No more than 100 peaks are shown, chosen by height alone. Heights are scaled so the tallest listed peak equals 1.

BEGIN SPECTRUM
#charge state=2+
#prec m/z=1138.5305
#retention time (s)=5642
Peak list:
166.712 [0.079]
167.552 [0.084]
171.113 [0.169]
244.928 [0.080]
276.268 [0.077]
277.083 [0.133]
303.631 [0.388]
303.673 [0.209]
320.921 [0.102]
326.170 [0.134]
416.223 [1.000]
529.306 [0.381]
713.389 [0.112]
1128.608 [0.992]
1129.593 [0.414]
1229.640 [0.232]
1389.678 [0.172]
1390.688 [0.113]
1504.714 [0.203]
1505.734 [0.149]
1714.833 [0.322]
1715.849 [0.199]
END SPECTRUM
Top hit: GLEM(+15.99)DPIDC(+57.02)TPPEYILPGSR
Confidence in the match: 90%
Competing matches: none
Elemental formula: C98H154N24O34S2; Calculated mass: 2275.0501 Da; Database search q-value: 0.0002; Source protein: Clustered mitochondria protein homolog (CLUH, O75153); Residues: 176-195; Observed mass: 2275.046 Da; Stretches of unproven order: G1-L2, E3-D5, P6-I7, P11-I15, P17-R20
Marked peaks: 416.22 -> y4 | 529.31 -> y5 | 1128.61 -> y10 | 1229.64 -> y11 | 1389.68 -> y12 | 1504.71 -> y13 | 1714.83 -> y15 | 171.11 -> b2 | 277.08 -> int. EM(+15.99) | 326.17 -> int. DPI | 1390.69 -> y12 M+1 | 1715.85 -> y15 M+1

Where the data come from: Organisms in this study: Caenorhabditis elegans and Homo sapiens. Proteins were cut into peptides with trypsin. Data were collected with HCD fragmentation on Q Exactive HF.